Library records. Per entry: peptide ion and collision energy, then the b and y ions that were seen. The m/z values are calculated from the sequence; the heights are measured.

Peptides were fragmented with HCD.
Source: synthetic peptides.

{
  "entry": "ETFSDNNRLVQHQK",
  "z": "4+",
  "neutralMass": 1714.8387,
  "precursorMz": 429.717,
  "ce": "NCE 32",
  "peaks": [[147.113,13,"y1"],[231.098,2,"b2"],[270.648,1,"y4 2+"],[275.171,17,"y2"],[320.182,2,"y5 2+"],[379.548,4,"y9 3+"],[412.230,30,"y3"],[417.890,7,"y10 3+"],[446.901,17,"y11 3+"],[454.775,6,"y7 2+"],[495.923,2,"y12 3+"],[511.796,16,"y8 2+"],[540.289,19,"y4"],[568.818,69,"y9 2+"],[588.786,2,"b10 2+"],[626.331,68,"y10 2+"],[639.357,11,"y5"],[652.815,6,"b11 2+"],[669.847,100,"y11 2+"],[752.441,3,"y6"]]
}

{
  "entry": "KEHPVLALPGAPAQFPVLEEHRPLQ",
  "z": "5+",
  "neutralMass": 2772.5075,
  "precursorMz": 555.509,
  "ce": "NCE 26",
  "peaks": [[147.076,4,"y1"],[352.708,2,"b6 2+"],[357.213,3,"y3"],[371.885,1,"b11 3+"],[388.227,6,"b7 2+"],[395.204,2,"b3"],[404.236,2,"b12 3+"],[406.559,4,"y10 3+"],[444.769,21,"b8 2+"],[455.582,1,"y11 3+"],[492.257,2,"b4"],[493.295,3,"b9 2+"],[511.275,4,"y8 2+"],[513.314,4,"y4"],[521.806,35,"b10 2+"],[554.298,100,"y14 3+"],[557.324,48,"b11 2+"],[560.809,2,"y9 2+"],[577.977,2,"y15 3+"],[591.325,1,"b5"],[609.336,36,"y10 2+"],[629.336,7,"y17 3+"],[641.369,4,"b13 2+"],[650.373,5,"y5"],[682.870,20,"y11 2+"],[704.409,2,"b6"],[705.399,5,"b14 2+"],[746.899,15,"y12 2+"],[775.446,6,"b7"],[779.416,4,"y6"],[782.418,14,"y13 2+"],[830.944,24,"y14 2+"],[876.487,2,"b24 3+"],[888.530,15,"b8"],[908.458,3,"y7"],[1021.543,3,"y8"],[1113.641,2,"b11"],[1217.664,4,"y10"]]
}

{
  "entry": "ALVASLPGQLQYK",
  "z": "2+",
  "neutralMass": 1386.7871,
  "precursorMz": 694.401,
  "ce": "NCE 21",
  "peaks": [[147.113,2,"y1"],[185.128,12,"b2"],[284.197,18,"b3"],[310.176,4,"y2"],[355.234,11,"b4"],[417.229,3,"y7 2+"],[442.266,10,"b5"],[551.319,2,"y4"],[552.806,2,"y10 2+"],[555.350,18,"b6"],[602.340,8,"y11 2+"],[736.399,3,"y6"],[833.452,100,"y7"],[946.536,8,"y8"],[1033.568,15,"y9"],[1104.605,12,"y10"],[1203.673,3,"y11"]]
}

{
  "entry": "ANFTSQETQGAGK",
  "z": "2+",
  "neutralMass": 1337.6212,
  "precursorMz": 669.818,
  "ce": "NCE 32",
  "peaks": [[147.113,11,"y1"],[186.087,100,"b2"],[204.134,27,"y2"],[275.171,12,"y3"],[332.193,43,"y4"],[333.156,21,"b3"],[434.203,9,"b4"],[453.220,3,"y9 2+"],[460.251,13,"y5"],[561.299,28,"y6"],[577.278,5,"y11 2+"],[690.342,36,"y7"],[818.400,23,"y8"],[879.384,6,"b8"],[905.432,99,"y9"],[1006.480,74,"y10"],[1153.548,25,"y11"]]
}

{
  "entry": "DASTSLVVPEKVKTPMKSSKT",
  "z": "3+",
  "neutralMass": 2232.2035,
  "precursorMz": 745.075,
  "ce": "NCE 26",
  "peaks": [[120.066,2,"y1"],[187.071,28,"b2"],[248.160,3,"y2"],[274.103,20,"b3"],[375.151,5,"b4"],[389.710,3,"y7 2+"],[422.225,4,"y4"],[440.234,6,"y8 2+"],[462.183,8,"b5"],[575.267,13,"b6"],[617.863,3,"y11 2+"],[674.336,12,"b7"],[728.406,12,"b14 2+"],[730.911,73,"y13 2+"],[773.404,4,"b8"],[778.413,17,"y7"],[780.445,80,"y14 2+"],[829.979,100,"y15 2+"],[879.460,10,"y8"],[886.521,53,"y16 2+"],[906.500,2,"b17 2+"],[930.037,87,"y17 2+"],[980.561,39,"y18 2+"],[1007.555,4,"y9"],[1024.077,39,"y19 2+"]]
}

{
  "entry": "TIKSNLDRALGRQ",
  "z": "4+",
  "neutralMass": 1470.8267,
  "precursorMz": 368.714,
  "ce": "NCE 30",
  "peaks": [[147.076,8,"y1"],[215.139,2,"b2"],[310.179,1,"b8 3+"],[350.714,13,"y6 2+"],[360.199,11,"y3"],[408.228,25,"y7 2+"],[419.906,16,"y11 3+"],[430.266,1,"b4"],[457.600,4,"y12 3+"],[464.770,15,"y8 2+"],[473.283,4,"y4"],[521.791,11,"y9 2+"],[544.309,7,"b5"],[565.307,100,"y10 2+"],[629.355,31,"y11 2+"]]
}

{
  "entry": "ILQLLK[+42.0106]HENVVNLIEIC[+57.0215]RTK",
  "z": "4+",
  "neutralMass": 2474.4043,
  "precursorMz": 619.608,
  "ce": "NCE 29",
  "peaks": [[147.113,7,"y1"],[227.175,73,"b2"],[248.160,2,"y2"],[339.192,7,"y5 2+"],[355.234,42,"b3"],[403.713,14,"y6 2+"],[404.262,2,"y3"],[460.255,16,"y7 2+"],[468.318,9,"b4"],[516.797,13,"y8 2+"],[564.292,24,"y4"],[573.819,22,"y9 2+"],[575.642,15,"y14 3+"],[615.864,11,"b10 2+"],[623.353,21,"y10 2+"],[632.344,31,"y15 3+"],[670.038,43,"y16 3+"],[672.887,7,"y11 2+"],[677.376,37,"y5"],[707.733,95,"y17 3+"],[722.420,24,"b12 2+"],[729.909,8,"y12 2+"],[750.419,93,"y18 3+"],[777.107,8,"b19 3+"],[778.962,7,"b13 2+"],[788.114,83,"y19 3+"],[794.430,25,"y13 2+"],[806.419,100,"y6"],[862.959,54,"y14 2+"],[919.503,44,"y7"],[948.012,19,"y15 2+"],[1004.554,24,"y16 2+"],[1032.587,9,"y8"],[1061.096,7,"y17 2+"],[1146.630,27,"y9"],[1245.698,2,"y10"]]
}

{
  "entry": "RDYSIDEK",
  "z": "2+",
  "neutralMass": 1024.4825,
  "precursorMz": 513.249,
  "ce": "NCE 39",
  "peaks": [[147.113,38,"y1"],[272.135,13,"b2"],[276.155,15,"y2"],[391.182,8,"y3"],[435.199,7,"b3"],[522.231,38,"b4"],[591.298,3,"y5"],[635.315,18,"b5"],[750.342,100,"b6"],[879.384,10,"b7"]]
}

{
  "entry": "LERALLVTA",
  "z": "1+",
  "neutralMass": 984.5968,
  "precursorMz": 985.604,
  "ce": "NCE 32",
  "peaks": [[243.134,14,"b2"],[399.235,88,"b3"],[470.272,17,"b4"],[516.339,13,"y5"],[583.356,17,"b5"],[696.440,50,"b6"],[743.477,100,"y7"],[795.509,37,"b7"],[896.556,36,"b8"]]
}

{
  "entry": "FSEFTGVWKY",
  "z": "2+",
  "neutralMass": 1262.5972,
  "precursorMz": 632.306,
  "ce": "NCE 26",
  "peaks": [[182.081,31,"y1"],[235.108,56,"b2"],[310.176,44,"y2"],[364.150,34,"b3"],[377.200,3,"y6 2+"],[450.734,2,"y7 2+"],[496.255,50,"y3"],[511.219,11,"b4"],[515.256,5,"y8 2+"],[541.769,5,"b9 2+"],[558.772,3,"y9 2+"],[595.324,8,"y4"],[612.266,7,"b5"],[652.345,48,"y5"],[669.288,5,"b6"],[753.393,66,"y6"],[768.356,21,"b7"],[900.461,84,"y7"],[954.436,20,"b8"],[1029.504,100,"y8"],[1082.531,8,"b9"],[1116.536,78,"y9"]]
}

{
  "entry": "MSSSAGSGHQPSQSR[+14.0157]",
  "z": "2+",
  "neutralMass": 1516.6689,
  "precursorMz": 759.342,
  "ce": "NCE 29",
  "peaks": [[189.135,4,"y1"],[219.080,4,"b2"],[491.257,4,"y4"],[499.244,5,"y9 2+"],[527.755,18,"y10 2+"],[563.273,14,"y11 2+"],[588.310,100,"y5"],[606.789,17,"y12 2+"],[650.305,31,"y13 2+"],[693.821,20,"y14 2+"],[716.369,35,"y6"],[802.315,24,"b9"],[853.427,17,"y7"],[910.449,24,"y8"],[930.373,52,"b10"],[997.481,11,"y9"],[1054.502,34,"y10"],[1125.540,7,"y11"]]
}